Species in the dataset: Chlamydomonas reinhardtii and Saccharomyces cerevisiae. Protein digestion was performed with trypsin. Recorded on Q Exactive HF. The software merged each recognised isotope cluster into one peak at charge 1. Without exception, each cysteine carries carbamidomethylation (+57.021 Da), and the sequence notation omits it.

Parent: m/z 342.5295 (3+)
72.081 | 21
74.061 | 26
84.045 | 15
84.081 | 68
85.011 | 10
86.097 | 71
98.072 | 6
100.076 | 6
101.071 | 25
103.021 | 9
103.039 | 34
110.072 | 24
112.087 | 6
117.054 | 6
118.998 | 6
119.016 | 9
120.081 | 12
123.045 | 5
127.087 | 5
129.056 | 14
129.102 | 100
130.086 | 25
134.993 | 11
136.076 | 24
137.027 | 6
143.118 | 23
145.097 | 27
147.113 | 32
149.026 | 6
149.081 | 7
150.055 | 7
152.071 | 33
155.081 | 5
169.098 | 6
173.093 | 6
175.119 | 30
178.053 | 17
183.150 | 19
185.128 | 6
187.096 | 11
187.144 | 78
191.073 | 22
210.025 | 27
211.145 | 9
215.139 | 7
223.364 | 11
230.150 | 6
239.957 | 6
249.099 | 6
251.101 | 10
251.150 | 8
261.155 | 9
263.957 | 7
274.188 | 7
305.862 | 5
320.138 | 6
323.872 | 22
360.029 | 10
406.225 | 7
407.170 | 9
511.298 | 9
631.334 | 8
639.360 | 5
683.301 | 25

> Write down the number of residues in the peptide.
A total of 9 residues.

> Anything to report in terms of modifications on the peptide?
None to report.

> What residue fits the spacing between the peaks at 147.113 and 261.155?
The difference is 114.042, which corresponds to asparagine (N), residue mass 114.043.

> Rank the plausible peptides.
TLTAQHLNK
Posterior probability: 99%

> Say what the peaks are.
129.102 y1-H2O, 187.144 a2, 86.097 imm L/I, 84.081 imm K-NH3, 147.113 y1, 74.061 y1++, 101.071 imm Q, 130.086 y1-NH3, 110.072 imm H, 84.045 imm Q-NH3, 511.298 y4, 261.155 y2, 215.139 b2, 406.225 y7++, 639.360 y5

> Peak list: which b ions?
b2.